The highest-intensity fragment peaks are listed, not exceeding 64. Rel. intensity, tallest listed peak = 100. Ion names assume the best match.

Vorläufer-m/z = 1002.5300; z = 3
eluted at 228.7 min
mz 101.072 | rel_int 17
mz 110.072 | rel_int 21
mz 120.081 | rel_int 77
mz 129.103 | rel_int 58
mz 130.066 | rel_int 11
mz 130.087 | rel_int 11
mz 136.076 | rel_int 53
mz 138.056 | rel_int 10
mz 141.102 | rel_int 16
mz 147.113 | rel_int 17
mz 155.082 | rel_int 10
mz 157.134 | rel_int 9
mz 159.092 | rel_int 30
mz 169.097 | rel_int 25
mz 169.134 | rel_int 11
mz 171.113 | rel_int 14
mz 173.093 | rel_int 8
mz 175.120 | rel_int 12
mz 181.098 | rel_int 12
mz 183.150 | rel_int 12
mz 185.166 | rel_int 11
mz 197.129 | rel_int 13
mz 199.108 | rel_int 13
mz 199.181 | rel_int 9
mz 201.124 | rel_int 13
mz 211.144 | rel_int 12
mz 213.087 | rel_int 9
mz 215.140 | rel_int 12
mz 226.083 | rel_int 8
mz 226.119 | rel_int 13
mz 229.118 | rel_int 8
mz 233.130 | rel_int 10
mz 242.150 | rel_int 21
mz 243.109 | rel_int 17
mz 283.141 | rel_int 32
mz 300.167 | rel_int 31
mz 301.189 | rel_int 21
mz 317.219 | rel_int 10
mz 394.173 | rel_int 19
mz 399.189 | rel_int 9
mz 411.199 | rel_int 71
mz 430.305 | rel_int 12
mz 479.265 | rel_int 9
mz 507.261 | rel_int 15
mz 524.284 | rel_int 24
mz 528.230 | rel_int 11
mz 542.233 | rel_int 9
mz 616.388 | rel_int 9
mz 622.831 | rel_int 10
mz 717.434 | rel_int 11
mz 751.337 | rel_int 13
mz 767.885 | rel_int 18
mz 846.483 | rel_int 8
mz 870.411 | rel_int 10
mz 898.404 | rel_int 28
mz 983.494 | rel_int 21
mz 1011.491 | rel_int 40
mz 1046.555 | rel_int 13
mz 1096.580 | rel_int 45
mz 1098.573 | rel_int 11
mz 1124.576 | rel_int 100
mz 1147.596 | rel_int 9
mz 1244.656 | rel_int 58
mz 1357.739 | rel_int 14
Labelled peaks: 101.07 -> imm(Q) | 120.08 -> imm(F) | 129.10 -> y1-18 | 130.09 -> y1-17 | 136.08 -> imm(Y) | 141.10 -> int(PA-28) | 147.11 -> y1 | 155.08 -> int(TA-18) | 159.09 -> imm(W) | 169.10 -> int(PA) | 171.11 -> int(LG) | 173.09 -> int(TA) | 181.10 -> int(PT-18) | 183.15 -> int(LP-28) | 199.11 -> int(PT) | 211.14 -> int(LP) | 242.15 -> int(QI) | 243.11 -> int(NQ) | 283.14 -> int(PAN) | 317.22 -> y3 | 399.19 -> int(PTAE) | 411.20 -> int(PANQ) | 430.31 -> y4 | 524.28 -> int(PANQI) | 528.23 -> int(PTAEE) | 616.39 -> y5 | 622.83 -> y11(2+) | 717.43 -> y6 | 751.34 -> b7 | 767.89 -> b14(2+) | 846.48 -> y7 | 870.41 -> a8 | 898.40 -> b8 | 983.49 -> a9 | 1011.49 -> b9 | 1046.56 -> y9 | 1096.58 -> a10 | 1124.58 -> b10 | 1147.60 -> y10 | 1244.66 -> y11 | 1357.74 -> y12
First choice: RDTGTYGFLLPANQIIPTAEETWLGLK as its M+1 isotope, probability 90%
PTMs: none | Elemental formula: C138H214N34O41 | Protein: Carboxypeptidase A4 (CPA4, Q9UI42) | Location: 384-410 | Species: Homo sapiens | Neutral mass: 3004.568 Da (M+1 peak)

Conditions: The sample is from Homo sapiens. Dissociation method: HCD.